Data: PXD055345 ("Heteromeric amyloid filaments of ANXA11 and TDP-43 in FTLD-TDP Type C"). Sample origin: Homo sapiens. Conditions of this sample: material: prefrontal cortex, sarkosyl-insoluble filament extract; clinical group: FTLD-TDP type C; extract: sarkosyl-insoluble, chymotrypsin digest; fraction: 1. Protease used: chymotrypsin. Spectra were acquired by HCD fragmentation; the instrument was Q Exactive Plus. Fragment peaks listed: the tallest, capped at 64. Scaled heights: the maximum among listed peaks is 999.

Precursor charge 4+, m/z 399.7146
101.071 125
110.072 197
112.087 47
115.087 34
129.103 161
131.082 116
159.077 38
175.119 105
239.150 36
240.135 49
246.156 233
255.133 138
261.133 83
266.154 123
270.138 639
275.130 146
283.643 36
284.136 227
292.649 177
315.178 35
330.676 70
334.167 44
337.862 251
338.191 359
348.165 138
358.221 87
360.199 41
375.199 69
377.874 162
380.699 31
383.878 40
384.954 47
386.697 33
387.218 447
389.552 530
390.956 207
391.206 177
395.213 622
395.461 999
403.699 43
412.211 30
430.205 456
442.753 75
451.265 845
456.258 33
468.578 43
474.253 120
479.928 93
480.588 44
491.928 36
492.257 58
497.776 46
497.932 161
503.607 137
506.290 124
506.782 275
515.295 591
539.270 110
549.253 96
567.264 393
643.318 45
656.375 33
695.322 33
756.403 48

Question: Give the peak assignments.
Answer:
mz,ion
101.071,imm. Q
110.072,imm. H
112.087,imm. R-NH3
131.082,a2
159.077,b2
175.119,y1
246.156,y2
266.154,y4²⁺
275.130,b5-H2O²⁺
284.136,b5²⁺
315.178,b3
330.676,y5²⁺
348.165,b6²⁺
360.199,y11⁴⁺
375.199,y3
387.218,y6²⁺
389.552,y9³⁺
395.213,precursor-H2O⁴⁺
395.461,precursor-NH3⁴⁺
403.699,b7-NH3²⁺
412.211,b7²⁺
430.205,b4
442.753,y7-NH3²⁺
451.265,y7²⁺
479.928,y11³⁺
503.607,y12³⁺
506.290,y8-H2O²⁺
506.782,y8-NH3²⁺
515.295,y8²⁺
539.270,a5
549.253,b5-H2O
567.264,b5
643.318,y5-NH3
695.322,b6
756.403,y6-NH3

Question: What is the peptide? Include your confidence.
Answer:
1) SARDHQKLEREAR (0.99)